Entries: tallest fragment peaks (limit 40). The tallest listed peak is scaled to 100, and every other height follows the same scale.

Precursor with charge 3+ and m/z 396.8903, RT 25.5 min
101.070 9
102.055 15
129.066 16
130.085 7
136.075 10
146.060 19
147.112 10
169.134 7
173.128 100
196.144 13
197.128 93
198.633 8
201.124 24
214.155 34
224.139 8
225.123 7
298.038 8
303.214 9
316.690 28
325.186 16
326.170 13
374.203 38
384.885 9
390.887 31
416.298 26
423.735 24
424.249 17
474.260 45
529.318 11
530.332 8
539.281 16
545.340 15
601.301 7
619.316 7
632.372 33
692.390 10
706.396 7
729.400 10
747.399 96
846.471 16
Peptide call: QITVDSEIRK (0.99)
Formula: C50H89N15O18; Calculated monoisotopic mass: 1187.6510 Da; Mass error: -1.6 ppm; Bonds covered: 8 of 9; Species: Homo sapiens; Residues the ladder does not order: Q1-I2
Fragment matches:
* 147.11 = y1
* 303.21 = y2
* 416.30 = y3
* 545.34 = y4
* 632.37 = y5
* 316.69 = y5 2+
* 747.40 = y6
* 374.20 = y6 2+
* 846.47 = y7
* 423.74 = y7 2+
* 474.26 = y8 2+
* 130.09 = y1-NH3
* 224.14 = b2-H2O
* 225.12 = b2-NH3
* 325.19 = b3-H2O
* 326.17 = b3-NH3
* 539.28 = b5-H2O
* 101.07 = a1
* 214.16 = a2
* 390.89 = parent-H2O 3+
* 173.13 = int(TV-CO)
* 201.12 = int(TV)
* 102.06 = immonium E

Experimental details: Sample from Homo sapiens. Enzyme: trypsin. Fragmentation method: HCD.